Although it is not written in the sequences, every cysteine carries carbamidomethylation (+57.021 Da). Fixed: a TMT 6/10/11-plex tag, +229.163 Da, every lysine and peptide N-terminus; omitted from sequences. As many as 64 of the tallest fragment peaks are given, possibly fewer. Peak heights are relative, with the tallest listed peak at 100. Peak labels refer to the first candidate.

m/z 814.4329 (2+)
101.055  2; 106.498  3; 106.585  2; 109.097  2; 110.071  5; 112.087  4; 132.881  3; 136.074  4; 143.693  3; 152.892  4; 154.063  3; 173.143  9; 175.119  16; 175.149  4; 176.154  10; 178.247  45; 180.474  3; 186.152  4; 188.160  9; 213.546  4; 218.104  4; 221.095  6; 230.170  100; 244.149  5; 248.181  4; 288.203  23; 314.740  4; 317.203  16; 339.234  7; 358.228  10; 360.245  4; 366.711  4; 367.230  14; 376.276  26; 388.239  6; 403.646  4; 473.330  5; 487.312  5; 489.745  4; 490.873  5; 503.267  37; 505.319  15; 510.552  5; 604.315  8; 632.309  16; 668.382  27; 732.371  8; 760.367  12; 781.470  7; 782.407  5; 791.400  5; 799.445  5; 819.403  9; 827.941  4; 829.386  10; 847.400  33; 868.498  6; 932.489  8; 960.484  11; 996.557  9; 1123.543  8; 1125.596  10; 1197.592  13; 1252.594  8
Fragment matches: 376.276 (y1+), 505.319 (y2+), 668.382 (y3+), 781.470 (y4+), 868.498 (y5+), 996.557 (y6+), 1125.596 (y7+), 317.203 (b1+), 388.239 (b2+), 503.267 (b3+), 632.309 (b4+), 760.367 (b5+), 847.400 (b6+), 960.484 (b7+), 1123.543 (b8+), 1252.594 (b9+), 487.312 (y2-H2O+), 829.386 (b6-H2O+), 360.245 (a2+), 604.315 (a4+), 732.371 (a5+), 819.403 (a6+), 932.489 (a7+), 136.074 (Imm-Y), 230.170 (tag ion)
Peptide candidates:
1) SADEQSIYEK 0.99
Modified residues: only the fixed ones | Theoretical neutral mass: 1626.8507 Da | Explained intensity: 60% | Measured neutral mass: 1626.851 Da

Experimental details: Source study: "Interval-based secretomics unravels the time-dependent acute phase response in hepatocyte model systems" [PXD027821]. Sample from Homo sapiens. Recorded for this sample: material: secretome (cell culture supernatant). The sample was digested using trypsin. Measurements were performed with Q Exactive as the instrument.